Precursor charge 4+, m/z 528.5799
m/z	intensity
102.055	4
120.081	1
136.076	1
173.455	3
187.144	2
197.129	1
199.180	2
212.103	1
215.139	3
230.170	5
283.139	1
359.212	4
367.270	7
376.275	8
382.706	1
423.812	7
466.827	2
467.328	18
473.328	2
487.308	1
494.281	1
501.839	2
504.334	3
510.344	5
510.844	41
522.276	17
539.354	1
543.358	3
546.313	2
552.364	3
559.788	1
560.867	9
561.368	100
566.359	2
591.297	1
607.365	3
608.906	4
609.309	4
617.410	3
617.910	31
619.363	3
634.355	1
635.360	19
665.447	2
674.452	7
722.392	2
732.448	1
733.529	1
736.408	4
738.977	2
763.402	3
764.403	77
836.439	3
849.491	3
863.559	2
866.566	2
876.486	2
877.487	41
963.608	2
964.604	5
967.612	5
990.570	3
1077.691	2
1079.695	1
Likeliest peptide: (+229.16)-EYIEIITSSIK(+229.16)K(+229.16) (0.99)
Modifications: a TMT 6/10/11-plex tag on the N-terminus, a TMT 6/10/11-plex tag on K11 and a TMT 6/10/11-plex tag on K12 | Chemical formula: C89[13C]12H170N17[15N]3O27 | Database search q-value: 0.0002 | Neutral mass: 2110.290 Da | Order taken from the database: none
Peak assignments: [(376.275, "y1"), (733.529, "y2"), (367.270, "y2^2+"), (423.812, "y3^2+"), (467.328, "y4^2+"), (510.844, "y5^2+"), (561.368, "y6^2+"), (617.910, "y7^2+"), (674.452, "y8^2+"), (738.977, "y9^2+"), (359.212, "b1"), (522.276, "b2"), (635.360, "b3"), (764.403, "b4"), (877.487, "b5"), (990.570, "b6"), (501.839, "y5-H2O^2+"), (552.364, "y6-H2O^2+"), (608.906, "y7-H2O^2+"), (665.447, "y8-H2O^2+"), (494.281, "a2"), (607.365, "a3"), (736.408, "a4"), (849.491, "a5"), (187.144, "int IT-CO"), (197.129, "int IT-H2O"), (215.139, "int IT"), (102.055, "E immonium"), (136.076, "Y immonium"), (230.170, "cleaved tag")]
Likely co-fragmented peptide: (+229.16)-DYTINPNAFLLDQK(+229.16) (4+), giving y2 504.334, b3 609.309, y3 619.363, b4 722.392, y4 732.448, b5 836.439

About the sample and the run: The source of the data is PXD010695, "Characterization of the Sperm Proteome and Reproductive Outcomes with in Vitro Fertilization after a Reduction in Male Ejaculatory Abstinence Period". Source organism: Homo sapiens. Sample details: material: sperm from semen; clinical group: normal. Protein cleavage by trypsin. Instrument: Orbitrap Fusion, HCD.